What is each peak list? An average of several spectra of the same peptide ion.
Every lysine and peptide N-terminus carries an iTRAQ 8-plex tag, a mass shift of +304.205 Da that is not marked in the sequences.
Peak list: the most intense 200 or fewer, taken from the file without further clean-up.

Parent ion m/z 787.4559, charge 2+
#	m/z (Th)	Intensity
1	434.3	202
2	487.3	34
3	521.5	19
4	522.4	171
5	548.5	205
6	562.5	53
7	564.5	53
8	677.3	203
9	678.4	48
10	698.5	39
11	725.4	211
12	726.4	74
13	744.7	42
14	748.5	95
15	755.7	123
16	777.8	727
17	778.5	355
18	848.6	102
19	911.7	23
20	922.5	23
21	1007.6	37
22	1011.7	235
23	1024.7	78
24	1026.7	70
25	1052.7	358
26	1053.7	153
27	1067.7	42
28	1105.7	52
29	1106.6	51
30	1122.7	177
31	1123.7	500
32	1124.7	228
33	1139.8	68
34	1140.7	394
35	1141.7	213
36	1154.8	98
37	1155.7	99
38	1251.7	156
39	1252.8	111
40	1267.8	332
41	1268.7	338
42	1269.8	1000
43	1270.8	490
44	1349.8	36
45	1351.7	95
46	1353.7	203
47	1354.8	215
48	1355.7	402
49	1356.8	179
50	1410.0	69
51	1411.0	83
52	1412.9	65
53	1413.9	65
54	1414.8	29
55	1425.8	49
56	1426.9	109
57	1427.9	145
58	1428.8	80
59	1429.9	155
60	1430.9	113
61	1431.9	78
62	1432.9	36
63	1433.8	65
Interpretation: EENVYLAK (90%)
Monoisotopic mass: 1572.8973 Da; Explained intensity: 34%; Order taken from the database: V4-L6
Assignments: 434.3 (b(1)), 522.4 (y(2)), 677.3 (b(3)), 678.4 (b(3) 13C), 748.5 (a(4)), 778.5 (p-H2O 2+), 922.5 (b(5)-NH3), 1011.7 (y(6)), 1024.7 (a(6)), 1052.7 (b(6)), 1053.7 (b(6) 13C), 1105.7 (b(7)-H2O), 1122.7 (y(7)-H2O), 1123.7 (b(7)), 1124.7 (b(7) 13C), 1140.7 (y(7)), 1141.7 (y(7) 13C)

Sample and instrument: Sample source (organism): Arabidopsis thaliana. Peptides were fragmented with CID. Expect fragment mass errors of up to 0.5 m/z.